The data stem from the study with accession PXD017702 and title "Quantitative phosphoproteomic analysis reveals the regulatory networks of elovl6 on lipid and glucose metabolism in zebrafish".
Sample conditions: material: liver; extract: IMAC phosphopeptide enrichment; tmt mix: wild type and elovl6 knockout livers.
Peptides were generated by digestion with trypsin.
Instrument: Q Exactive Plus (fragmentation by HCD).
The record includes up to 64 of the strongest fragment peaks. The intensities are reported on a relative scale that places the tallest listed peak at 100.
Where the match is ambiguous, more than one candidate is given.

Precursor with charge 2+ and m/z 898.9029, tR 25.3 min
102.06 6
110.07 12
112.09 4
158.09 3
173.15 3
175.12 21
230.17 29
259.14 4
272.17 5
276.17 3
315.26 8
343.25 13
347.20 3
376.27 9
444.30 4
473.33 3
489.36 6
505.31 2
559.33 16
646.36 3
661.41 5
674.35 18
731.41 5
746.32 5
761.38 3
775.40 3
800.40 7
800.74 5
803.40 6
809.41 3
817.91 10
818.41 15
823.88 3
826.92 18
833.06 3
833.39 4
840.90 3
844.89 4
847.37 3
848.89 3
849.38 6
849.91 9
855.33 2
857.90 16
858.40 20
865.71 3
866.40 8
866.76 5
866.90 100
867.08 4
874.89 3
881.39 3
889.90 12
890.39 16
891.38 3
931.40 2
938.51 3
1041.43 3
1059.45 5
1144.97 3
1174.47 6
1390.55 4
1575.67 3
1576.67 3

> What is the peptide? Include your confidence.
[TMT6plex]-LTDDEM[Oxidation]TGY[Phospho]VATR - 95%

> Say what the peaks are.
imm(E) at 102.06 | imm(R-NH3) at 112.09 | y1-NH3 at 158.09 | y1 at 175.12 | tag ion at 230.17 | y2-NH3 at 259.14 | y2 at 276.17 | a1 at 315.26 | b1 at 343.25 | y3 at 347.20 | b2 at 444.30 | b3 at 559.33 | a4 at 646.36 | b4 at 674.35 | y6 at 746.32 | a5 at 775.40 | b5 at 803.40 | y7 at 847.37 | precursor-H3PO4 2+ at 849.91 | precursor-CH4SO 2+ at 866.90 | precursor-H2O 2+ at 889.90 | precursor-NH3 2+ at 890.39 | y9-CH4SO at 1059.45 | y10-CH4SO at 1174.47 | y12-CH4SO at 1390.55

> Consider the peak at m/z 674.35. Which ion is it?
The annotation at m/z 674.35 is b4, which stands for the first 4 residues (LTDD), charge 1+.

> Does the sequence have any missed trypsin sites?
Zero missed sites.

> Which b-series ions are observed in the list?
b1, b2, b3, b4 and b5.

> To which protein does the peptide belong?
Mitogen-activated protein kinase 14B (mapk14b, Q9DGE1), residues 175 to 187.